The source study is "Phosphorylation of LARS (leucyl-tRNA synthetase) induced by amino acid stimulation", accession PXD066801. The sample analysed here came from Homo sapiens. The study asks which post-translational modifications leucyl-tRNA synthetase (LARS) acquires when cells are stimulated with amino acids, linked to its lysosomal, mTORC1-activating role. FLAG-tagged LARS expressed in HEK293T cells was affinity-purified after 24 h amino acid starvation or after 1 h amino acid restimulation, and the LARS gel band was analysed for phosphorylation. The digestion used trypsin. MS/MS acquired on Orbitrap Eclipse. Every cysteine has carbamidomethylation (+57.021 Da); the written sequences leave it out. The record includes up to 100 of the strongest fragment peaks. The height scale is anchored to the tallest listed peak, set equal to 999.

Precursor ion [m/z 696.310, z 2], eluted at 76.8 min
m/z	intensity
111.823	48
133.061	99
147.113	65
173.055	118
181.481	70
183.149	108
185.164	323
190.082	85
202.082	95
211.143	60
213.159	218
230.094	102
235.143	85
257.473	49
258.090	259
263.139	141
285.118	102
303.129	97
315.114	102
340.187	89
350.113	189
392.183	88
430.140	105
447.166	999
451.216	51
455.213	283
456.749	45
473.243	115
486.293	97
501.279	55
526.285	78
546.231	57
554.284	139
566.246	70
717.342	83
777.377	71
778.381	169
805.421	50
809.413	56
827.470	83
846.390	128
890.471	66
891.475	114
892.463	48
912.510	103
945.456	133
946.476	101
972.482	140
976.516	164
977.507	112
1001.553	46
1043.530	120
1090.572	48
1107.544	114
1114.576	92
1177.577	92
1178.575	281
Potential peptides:
#1 YVEPIEDVPCGN (confidence 99%)
Modifications: only the fixed ones; Elemental formula: C60H90N14O22S; Calculated monoisotopic mass: 1390.6075 Da; Intensity explained: 40%; Bond coverage: 7 of 11; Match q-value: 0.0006; Source protein: Elongation factor 2 (EEF2, P13639); Residues: 457-468; Species: Homo sapiens; Neutral mass: 1390.605 Da
Ion assignments: 447.166 = y4, 455.213 = internal PIED, 350.113 = y3, 263.139 = b2, 554.284 = internal PIEDV, 945.456 = b8, 846.390 = b7, 173.055 = y2-NH3, 430.140 = y4-NH3, 315.114 = internal PCG, 133.061 = y1, 340.187 = internal EPI, 392.183 = b3, 190.082 = y2, 235.143 = a2, 546.231 = y5